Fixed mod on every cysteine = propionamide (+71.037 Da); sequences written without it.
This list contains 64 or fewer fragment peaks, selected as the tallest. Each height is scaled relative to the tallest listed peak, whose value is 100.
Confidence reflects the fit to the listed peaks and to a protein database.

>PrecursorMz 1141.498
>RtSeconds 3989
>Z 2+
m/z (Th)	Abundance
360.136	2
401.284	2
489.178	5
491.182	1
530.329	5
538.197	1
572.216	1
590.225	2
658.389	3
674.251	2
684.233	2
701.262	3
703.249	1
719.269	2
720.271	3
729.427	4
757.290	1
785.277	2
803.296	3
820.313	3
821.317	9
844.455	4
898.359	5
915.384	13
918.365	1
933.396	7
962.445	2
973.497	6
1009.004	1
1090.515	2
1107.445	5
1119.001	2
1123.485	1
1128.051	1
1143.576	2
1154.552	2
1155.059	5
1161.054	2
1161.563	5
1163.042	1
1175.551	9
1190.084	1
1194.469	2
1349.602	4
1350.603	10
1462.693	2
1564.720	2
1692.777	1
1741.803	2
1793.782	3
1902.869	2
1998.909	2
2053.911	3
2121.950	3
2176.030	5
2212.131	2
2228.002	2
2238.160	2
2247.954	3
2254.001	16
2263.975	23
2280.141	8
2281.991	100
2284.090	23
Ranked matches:
1. NNMETETLCSDEDAQELLR, 99%
Modified residues: only the fixed ones
Monoisotopic mass: 2280.9838 Da
Matched intensity: 54%
Bond coverage: 15 of 18
Measured neutral mass: 2280.981 Da
Annotated peaks:
360.136  b3
401.284  y3
489.178  b4
491.182  METE internal
530.329  y4
572.216  b5-H2O
590.225  b5
658.389  y5
701.262  b6-H2O
719.269  b6
729.427  y6
803.296  b7-NH3
820.313  b7
844.455  y7
915.384  b8-H2O
933.396  b8
973.497  y8
1107.445  b9
1175.551  y10
1194.469  b10
1349.602  y11
1462.693  y12
1692.777  y14
2053.911  y17
2281.991  parent

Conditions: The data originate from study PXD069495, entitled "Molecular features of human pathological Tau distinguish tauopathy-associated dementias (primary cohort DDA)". In terms of species, the sample is from Homo sapiens. Sample details: material: cerebral cortex; clinical group: Alzheimer disease; extract: sarkosyl-insoluble fraction. Digest: trypsin. Mass spectrometer used: timsTOF Pro.